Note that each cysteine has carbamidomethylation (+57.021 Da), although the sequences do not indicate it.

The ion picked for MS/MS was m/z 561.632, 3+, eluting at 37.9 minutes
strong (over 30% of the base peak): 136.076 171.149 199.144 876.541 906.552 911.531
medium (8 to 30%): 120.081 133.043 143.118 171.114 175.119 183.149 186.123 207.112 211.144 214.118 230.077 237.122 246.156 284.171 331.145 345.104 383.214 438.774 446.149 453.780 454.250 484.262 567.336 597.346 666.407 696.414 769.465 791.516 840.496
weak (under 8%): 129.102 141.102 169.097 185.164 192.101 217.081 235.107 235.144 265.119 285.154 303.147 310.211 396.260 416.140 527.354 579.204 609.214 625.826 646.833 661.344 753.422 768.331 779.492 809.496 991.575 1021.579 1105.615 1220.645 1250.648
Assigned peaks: 136.076 Imm-Y; 171.149 a2; 175.119 y1; 183.149 internal PI-28; 199.144 b2; 211.144 internal PI; 217.081 internal TD; 230.077 internal DN; 237.122 internal YT-28; 246.156 y2; 265.119 internal YT; 284.171 y5^2; 310.211 internal PIV; 345.104 internal DND; 383.214 y3; 438.774 y8^2; 446.149 internal TDND; 454.250 y4; 567.336 y5; 661.344 y12^2; 666.407 y6; 779.492 y7; 876.541 y8; 991.575 y9; 1105.615 y10; 1220.645 y11
ID: VVYTDNDPIVLAHAR 75%; VVYADNDPIVLTHAR 20%
The evidence is split between these peptides.
Neutral mass: 1681.874 Da

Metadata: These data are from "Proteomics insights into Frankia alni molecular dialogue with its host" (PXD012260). The biological material was derived from Frankia alni ACN14a. Conditions of this sample: strain: ACN14a. Digestion was done with trypsin. MS used: Q Exactive.